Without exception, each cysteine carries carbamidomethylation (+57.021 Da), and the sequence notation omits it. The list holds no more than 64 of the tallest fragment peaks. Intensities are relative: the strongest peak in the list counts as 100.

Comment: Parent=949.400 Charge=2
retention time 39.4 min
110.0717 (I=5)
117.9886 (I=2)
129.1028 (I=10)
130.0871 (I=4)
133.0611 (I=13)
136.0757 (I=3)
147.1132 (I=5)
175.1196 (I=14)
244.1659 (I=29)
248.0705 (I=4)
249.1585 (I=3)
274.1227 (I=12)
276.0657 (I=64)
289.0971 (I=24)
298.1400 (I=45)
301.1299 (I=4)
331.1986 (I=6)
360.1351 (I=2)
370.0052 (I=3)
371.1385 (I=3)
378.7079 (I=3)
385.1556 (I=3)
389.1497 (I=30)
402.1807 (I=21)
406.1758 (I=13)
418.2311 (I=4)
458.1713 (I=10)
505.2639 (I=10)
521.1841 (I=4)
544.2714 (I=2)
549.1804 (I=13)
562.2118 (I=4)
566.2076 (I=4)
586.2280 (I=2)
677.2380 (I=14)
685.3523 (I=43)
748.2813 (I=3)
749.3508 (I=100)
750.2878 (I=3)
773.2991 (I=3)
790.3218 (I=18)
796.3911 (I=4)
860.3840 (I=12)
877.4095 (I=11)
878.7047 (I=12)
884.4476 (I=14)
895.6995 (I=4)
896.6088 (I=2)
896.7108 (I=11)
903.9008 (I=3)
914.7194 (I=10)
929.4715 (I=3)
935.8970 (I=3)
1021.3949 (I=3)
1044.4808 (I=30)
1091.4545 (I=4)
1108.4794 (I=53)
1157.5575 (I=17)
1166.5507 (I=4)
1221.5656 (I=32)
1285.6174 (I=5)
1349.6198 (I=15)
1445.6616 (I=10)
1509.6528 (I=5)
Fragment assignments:
- 129.1028: y1-H2O
- 130.0871: y1-NH3
- 147.1132: y1
- 244.1659: y2
- 248.0705: a2
- 274.1227: internal CL
- 276.0657: b2
- 289.0971: internal CQ
- 331.1986: y3
- 360.1351: internal CAQ
- 371.1385: b3-H2O
- 389.1497: b3
- 402.1807: internal LCQ
- 418.2311: y4
- 505.2639: y5
- 521.1841: a4
- 549.1804: b4
- 562.2118: internal CLCQ
- 677.2380: b5
- 685.3523: y7-CH4SO
- 749.3508: y7
- 773.2991: b6-NH3
- 790.3218: b6
- 860.3840: y8-NH3
- 877.4095: y8
- 884.4476: y9-CH4SO
- 1021.3949: b8
- 1044.4808: y10-CH4SO
- 1091.4545: y10-NH3
- 1108.4794: y10
- 1157.5575: y11-CH4SO
- 1221.5656: y11
- 1285.6174: y12-CH4SO
- 1349.6198: y12
- 1445.6616: y13-CH4SO
- 1509.6528: y13
Top hit: DCLCQLCAQPM(ox)SSSPK - near certain, 99%
Modified residues: oxidation on M11 | Molecular formula: C74H124N22O28S4 | Protein's organism: Homo sapiens | Stretches of unproven order: D1-C2, C7-A8, P10-M11

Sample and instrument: This one is from Homo sapiens. Sample details: material: kidney tissue; method: LC-MS/MS, Q Exactive HF. The protease here was trypsin. Fragmented by HCD.